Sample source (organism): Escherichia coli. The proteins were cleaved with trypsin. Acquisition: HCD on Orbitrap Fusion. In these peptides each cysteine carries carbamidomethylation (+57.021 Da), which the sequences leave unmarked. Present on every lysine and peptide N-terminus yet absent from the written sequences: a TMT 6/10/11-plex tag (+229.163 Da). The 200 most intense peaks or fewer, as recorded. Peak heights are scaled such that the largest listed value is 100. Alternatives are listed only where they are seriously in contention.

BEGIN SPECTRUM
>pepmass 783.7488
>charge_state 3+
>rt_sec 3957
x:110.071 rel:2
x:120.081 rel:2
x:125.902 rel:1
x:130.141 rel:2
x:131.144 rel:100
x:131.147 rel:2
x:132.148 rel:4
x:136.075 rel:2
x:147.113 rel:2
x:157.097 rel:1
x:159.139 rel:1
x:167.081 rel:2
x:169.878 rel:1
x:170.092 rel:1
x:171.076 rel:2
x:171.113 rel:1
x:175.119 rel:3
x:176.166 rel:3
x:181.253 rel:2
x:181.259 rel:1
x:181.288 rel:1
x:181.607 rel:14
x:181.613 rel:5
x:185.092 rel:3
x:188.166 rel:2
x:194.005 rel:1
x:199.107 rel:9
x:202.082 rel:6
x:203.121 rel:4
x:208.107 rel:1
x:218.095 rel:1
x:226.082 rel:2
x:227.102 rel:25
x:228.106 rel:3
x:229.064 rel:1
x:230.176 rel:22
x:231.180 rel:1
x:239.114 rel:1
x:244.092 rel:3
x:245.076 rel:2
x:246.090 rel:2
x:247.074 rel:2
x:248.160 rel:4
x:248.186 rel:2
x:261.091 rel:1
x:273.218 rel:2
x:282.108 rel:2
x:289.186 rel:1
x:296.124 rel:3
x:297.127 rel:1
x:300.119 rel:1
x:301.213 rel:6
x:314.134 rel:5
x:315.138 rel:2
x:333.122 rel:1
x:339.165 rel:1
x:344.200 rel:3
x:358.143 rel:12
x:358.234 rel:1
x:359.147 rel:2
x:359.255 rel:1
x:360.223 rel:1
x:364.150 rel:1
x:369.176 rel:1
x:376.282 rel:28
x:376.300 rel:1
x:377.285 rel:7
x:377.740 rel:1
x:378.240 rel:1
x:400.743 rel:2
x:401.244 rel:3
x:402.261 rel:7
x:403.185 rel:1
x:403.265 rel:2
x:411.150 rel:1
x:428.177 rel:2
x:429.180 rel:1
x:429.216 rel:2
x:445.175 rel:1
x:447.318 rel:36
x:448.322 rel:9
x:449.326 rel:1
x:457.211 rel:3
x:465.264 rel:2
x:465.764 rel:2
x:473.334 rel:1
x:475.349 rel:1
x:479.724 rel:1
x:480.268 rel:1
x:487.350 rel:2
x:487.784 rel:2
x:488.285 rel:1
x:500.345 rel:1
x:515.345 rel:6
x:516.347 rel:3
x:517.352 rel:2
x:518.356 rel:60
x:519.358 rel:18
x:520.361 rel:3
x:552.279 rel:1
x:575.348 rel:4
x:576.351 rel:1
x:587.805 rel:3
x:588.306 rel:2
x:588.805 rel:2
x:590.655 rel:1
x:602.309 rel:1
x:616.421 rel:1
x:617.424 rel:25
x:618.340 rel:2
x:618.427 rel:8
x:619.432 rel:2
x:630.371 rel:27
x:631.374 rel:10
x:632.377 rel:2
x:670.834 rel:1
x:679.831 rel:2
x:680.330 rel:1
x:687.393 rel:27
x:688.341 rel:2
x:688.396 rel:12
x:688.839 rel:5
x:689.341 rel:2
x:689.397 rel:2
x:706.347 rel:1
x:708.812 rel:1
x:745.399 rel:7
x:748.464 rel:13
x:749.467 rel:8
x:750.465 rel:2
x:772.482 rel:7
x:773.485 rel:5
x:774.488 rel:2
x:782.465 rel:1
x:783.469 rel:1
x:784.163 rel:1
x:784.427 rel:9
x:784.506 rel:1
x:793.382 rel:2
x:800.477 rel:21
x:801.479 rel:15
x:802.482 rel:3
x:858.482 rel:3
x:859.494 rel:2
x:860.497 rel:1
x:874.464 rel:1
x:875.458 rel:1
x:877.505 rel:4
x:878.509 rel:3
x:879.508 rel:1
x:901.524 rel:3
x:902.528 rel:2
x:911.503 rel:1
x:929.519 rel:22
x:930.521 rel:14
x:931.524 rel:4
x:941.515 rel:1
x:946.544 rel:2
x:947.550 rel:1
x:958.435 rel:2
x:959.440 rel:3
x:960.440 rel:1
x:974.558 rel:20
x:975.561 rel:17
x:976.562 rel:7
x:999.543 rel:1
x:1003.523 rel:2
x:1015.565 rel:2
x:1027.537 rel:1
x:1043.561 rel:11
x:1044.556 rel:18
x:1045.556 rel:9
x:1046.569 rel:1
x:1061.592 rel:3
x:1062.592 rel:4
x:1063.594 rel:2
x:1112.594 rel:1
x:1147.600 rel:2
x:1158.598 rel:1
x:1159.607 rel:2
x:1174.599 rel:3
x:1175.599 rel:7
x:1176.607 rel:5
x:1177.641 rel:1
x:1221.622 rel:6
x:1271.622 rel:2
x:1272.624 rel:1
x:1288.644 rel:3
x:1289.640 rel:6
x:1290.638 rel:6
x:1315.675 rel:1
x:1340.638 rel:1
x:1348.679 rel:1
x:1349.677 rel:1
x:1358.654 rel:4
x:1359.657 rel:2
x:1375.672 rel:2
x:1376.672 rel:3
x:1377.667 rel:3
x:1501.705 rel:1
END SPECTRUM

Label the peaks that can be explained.
376.282 y1, 447.318 y2, 518.356 y3, 617.424 y4, 748.464 y5, 877.505 y6, 974.558 y7, 487.784 y7++, 1061.592 y8, 301.213 b1, 402.261 b2, 515.345 b3, 630.371 b4, 687.393 b5, 800.477 b6, 929.519 b7, 1043.561 b8, 1174.599 b9, 1288.644 b10, 1375.672 b11, 359.255 y1-NH3, 500.345 y3-H2O, 1044.556 y8-NH3, 1158.598 y9-NH3, 1289.640 y10-NH3, 911.503 b7-H2O, 1271.622 b10-NH3, 1358.654 b11-NH3, 273.218 a1, 487.350 a3, 772.482 a6, 901.524 a7, 1015.565 a8, 157.097 int(SP-CO), 167.081 int(SP-H2O), 171.113 int(GL), 185.092 int(SP), 199.107 int(PE-CO), 202.082 int(NS), 218.095 int(NM-CO), 226.082 int(EN-H2O), 227.102 int(PE), 244.092 int(EN), 246.090 int(NM), 261.091 int(EM), 296.124 int(SPE-H2O), 314.134 int(SPE), 333.122 int(MNS), 358.143 int(PEM), 428.177 int(NSPE), 445.175 int(SPEM), 130.141 reporter, 131.144 reporter, 131.147 reporter, 132.148 reporter iso1, 228.106 int(PE) iso1, 297.127 int(SPE-H2O) iso1, 315.138 int(SPE) iso1, 359.147 int(PEM) iso1, 377.285 y1 iso1, 403.265 b2 iso1, 429.180 int(NSPE) iso1, 448.322 y2 iso1, 449.326 y2 iso2, 488.285 y7++ iso1, 516.347 b3 iso1, 519.358 y3 iso1, 520.361 y3 iso2, 618.427 y4 iso1, 619.432 y4 iso2, 631.374 b4 iso1, 632.377 b4 iso2, 688.396 b5 iso1, 689.397 b5 iso2, 749.467 y5 iso1, 750.465 y5 iso2, 773.485 a6 iso1, 774.488 a6 iso2, 801.479 b6 iso1, 802.482 b6 iso2, 878.509 y6 iso1, 879.508 y6 iso2, 902.528 a7 iso1, 930.521 b7 iso1, 931.524 b7 iso2, 975.561 y7 iso1, 976.562 y7 iso2, 1045.556 y8-NH3 iso1, 1046.569 y8-NH3 iso2, 1159.607 y9-NH3 iso1, 1272.624 b10-NH3 iso1, 1290.638 y10-NH3 iso1, 1359.657 b11-NH3 iso1

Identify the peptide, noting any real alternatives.
ATIDGLENMNSPEMVAAK [very high]

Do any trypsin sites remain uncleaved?
It has none.

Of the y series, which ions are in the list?
y1, y2, y3, y4, y5, y6, y7 and y8.

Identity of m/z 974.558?
That peak, m/z 974.558, is y7: the last 7 residues (PEMVAAK), charge 1+.

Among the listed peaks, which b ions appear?
b1, b2, b3, b4, b5, b6, b7, b8, b9, b10 and b11.